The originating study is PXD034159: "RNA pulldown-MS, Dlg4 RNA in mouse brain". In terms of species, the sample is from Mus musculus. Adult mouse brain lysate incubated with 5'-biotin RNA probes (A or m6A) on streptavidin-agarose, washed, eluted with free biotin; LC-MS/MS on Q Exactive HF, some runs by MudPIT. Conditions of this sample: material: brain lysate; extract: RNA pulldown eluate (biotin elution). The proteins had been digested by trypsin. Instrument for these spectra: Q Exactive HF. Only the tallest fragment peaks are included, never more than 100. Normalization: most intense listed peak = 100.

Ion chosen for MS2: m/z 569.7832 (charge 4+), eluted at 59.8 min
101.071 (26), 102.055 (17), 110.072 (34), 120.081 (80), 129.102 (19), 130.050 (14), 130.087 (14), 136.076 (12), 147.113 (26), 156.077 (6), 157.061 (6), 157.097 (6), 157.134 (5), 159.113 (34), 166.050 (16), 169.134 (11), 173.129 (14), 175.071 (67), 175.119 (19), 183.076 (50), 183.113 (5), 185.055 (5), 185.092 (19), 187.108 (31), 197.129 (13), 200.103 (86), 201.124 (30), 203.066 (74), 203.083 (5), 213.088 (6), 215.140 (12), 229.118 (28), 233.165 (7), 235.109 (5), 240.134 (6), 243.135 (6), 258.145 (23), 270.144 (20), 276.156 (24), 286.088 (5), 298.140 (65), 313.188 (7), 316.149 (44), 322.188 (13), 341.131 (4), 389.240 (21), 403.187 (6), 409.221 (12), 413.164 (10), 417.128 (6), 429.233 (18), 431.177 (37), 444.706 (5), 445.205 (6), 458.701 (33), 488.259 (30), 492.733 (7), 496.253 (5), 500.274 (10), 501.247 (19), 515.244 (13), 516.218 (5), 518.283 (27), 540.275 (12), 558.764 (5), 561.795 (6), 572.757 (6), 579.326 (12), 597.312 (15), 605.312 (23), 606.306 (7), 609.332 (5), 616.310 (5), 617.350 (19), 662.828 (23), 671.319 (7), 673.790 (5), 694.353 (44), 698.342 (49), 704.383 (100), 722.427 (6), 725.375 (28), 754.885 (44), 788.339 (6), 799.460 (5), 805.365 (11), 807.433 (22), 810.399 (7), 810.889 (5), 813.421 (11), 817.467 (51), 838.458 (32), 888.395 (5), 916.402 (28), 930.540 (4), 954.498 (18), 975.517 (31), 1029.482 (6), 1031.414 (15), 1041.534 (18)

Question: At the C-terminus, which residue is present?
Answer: K = lysine.

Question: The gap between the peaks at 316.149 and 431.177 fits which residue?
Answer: The interval measures 115.028 and matches aspartate (D), residue mass 115.027.

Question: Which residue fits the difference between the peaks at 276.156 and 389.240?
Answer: For a gap of 113.084, the match is leucine or isoleucine (L/I), with residue mass 113.084.

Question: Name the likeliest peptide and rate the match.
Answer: DSLDPSFTHAM[Oxidation]QLLSVEIEK
Confidence: confident, 99%

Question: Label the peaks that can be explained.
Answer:
704.383: y6
120.081: imm F
203.066: b2
175.071: a2
298.140: b3-18
817.467: y7
316.149: b3
431.177: b4
110.072: imm H
518.283: y4
101.071: imm Q
147.113: y1
276.156: y2
258.145: y2-18
389.240: y3
129.102: y1-18
617.350: y5
429.233: internal LSVE
102.055: imm E
130.087: y1-17
413.164: b4-18
500.274: y4-18
799.460: y7-18
673.790: b12^2
185.055: b2-18
Probable co-eluting peptide: AQLADSFHLQQFFR (3+), giving y1 175.119, b2 200.103, b3 313.188, y2 322.188, y4 597.312, y5 725.375, y6 838.458, y7 975.517